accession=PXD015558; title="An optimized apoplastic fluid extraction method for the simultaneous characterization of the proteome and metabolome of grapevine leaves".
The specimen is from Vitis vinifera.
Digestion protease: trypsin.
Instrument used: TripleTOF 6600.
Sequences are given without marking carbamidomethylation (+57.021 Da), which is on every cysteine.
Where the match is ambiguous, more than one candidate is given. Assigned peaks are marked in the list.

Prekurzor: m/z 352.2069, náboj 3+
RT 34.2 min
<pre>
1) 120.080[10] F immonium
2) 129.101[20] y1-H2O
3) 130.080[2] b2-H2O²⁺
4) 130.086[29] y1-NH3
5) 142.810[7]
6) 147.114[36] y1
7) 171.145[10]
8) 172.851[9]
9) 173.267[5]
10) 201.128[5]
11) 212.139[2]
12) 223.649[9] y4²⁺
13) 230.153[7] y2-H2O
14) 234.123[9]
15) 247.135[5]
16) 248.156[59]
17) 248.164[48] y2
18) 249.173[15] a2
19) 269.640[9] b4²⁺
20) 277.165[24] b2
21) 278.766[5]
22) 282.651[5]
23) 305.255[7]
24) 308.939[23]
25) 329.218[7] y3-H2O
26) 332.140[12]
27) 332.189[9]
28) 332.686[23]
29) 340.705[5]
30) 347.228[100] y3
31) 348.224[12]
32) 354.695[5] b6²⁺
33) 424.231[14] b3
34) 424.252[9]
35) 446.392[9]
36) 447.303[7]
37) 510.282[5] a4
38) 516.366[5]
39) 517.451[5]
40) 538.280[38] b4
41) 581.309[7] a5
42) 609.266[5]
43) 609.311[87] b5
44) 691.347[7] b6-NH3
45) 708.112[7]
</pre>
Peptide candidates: {"[Delta:H(2)C(2)]-LHFNAVVTK": "90%"}
Explained intensity: 65%
Bonds covered: 7 of 8
Order not shown by the fragments: L1-H2